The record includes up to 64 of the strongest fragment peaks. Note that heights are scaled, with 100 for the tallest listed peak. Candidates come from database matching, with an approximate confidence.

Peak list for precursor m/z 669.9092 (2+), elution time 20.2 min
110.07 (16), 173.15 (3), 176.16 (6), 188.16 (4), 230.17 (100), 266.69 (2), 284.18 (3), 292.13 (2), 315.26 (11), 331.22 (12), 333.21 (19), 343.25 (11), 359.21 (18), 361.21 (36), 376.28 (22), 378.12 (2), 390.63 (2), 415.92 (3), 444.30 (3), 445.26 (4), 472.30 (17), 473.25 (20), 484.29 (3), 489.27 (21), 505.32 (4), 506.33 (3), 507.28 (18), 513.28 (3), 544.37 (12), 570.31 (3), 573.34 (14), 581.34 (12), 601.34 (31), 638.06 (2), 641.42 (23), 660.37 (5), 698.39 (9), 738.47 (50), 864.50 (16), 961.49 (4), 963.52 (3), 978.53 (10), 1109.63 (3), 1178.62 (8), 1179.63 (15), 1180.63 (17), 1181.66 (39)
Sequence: [TMT6plex]-IEEPPPAK[TMT6plex] (secure, 99%)
Modified residues: a TMT 6/10/11-plex tag on the N-terminus and a TMT 6/10/11-plex tag on K8; Molecular formula: C56[13C]8H105N11[15N]2O17; Calculated monoisotopic mass: 1337.7960 Da; Mass error: +5.8 ppm; Cleavages seen: 6 of 7; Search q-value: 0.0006
Explained peaks: 230.17 tag ion; 315.26 a1; 343.25 b1; 376.28 y1; 444.30 a2; 472.30 b2; 544.37 y3; 573.34 a3; 601.34 b3; 641.42 y4; 698.39 b4; 738.47 y5

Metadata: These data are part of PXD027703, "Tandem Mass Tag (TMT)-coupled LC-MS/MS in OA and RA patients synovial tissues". The material is from Homo sapiens. Proteins were digested with trypsin. Acquisition details: instrument Q Exactive, fragmentation HCD.